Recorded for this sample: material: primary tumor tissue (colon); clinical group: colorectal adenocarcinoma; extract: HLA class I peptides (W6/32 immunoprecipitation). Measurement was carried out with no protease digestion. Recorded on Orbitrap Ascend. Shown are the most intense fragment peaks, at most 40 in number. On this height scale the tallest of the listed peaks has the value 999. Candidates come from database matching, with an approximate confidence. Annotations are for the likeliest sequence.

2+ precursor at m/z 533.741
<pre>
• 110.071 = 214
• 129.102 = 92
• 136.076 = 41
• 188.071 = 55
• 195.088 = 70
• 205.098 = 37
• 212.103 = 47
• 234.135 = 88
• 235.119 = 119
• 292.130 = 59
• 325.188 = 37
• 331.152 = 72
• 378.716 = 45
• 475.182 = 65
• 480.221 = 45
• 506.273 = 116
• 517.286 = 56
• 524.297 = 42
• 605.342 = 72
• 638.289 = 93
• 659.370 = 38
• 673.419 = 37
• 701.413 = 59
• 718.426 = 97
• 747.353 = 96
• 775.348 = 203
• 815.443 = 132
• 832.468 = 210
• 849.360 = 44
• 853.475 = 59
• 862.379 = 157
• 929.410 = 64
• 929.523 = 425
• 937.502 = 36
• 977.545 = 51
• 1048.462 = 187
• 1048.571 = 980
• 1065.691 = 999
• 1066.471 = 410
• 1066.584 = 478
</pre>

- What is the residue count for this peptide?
  Its length is 10 residues.

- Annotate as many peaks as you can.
  205.098 y(1)
292.130 y(2)
929.410 y(9)
195.088 b(2)
480.221 b(5)
638.289 b(7)
775.348 b(8)
862.379 b(9)
747.353 a(8)
1066.471 prec
110.071 immonium H

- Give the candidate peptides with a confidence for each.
  HGLGDTGHSW
Confidence: confident

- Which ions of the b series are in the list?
  b2, b5, b7, b8 and b9.

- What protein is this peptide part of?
  Acyl-protein thioesterase 2 (LYPLA2, O95372), residues 31 to 40.

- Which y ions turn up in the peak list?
  y1, y2 and y9.

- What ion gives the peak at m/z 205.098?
  The signal at m/z 205.098 is annotated y(1): the last residue (W), charge 1+.